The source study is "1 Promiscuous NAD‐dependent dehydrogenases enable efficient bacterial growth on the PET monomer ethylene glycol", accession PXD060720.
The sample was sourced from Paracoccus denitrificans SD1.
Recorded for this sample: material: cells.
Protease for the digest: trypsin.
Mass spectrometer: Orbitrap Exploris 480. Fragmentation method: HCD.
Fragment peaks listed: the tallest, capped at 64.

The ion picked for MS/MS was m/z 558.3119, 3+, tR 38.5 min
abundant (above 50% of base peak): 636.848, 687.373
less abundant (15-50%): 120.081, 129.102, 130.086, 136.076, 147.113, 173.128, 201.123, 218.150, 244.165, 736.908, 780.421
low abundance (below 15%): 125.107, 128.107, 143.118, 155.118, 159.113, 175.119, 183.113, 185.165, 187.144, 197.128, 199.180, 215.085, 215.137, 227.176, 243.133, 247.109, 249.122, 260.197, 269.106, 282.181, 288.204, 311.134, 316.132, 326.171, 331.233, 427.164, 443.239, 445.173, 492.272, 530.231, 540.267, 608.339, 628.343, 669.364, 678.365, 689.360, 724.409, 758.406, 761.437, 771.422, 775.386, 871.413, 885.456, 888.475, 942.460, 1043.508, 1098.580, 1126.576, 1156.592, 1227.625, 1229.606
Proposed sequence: LSVTGSTLRPQSDLAK
Confidence: 99%
Close rivals: none
Modifications: none | Chemical formula: C71H125N21O25 | Calculated mass: 1671.9155 Da | Mass error: -1.0 ppm | Share of listed intensity explained: 62% | Backbone bonds with an ion: 9 of 15 | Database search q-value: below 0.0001 | From protein: Alcohol dehydrogenase, zinc-binding domain protein (Pden_2269, A1B4B7) | Protein positions: 253-268 | Precursor neutral mass: 1671.914 Da
Peak annotations: 687.373 is y13^2; 636.848 is y12^2; 780.421 is y15^2; 201.123 is b2; 736.908 is y14^2; 173.128 is a2; 129.102 is y1-H2O; 147.113 is y1; 218.150 is y2; 130.086 is y1-NH3; 331.233 is y3; 282.181 is b3-H2O; 183.113 is b2-H2O; 758.406 is y7; 608.339 is y11^2; 197.128 is internal-TL-H2O; 771.422 is y15-H2O^2; 215.137 is internal-TL; 678.365 is y13-H2O^2; 187.144 is internal-TL-CO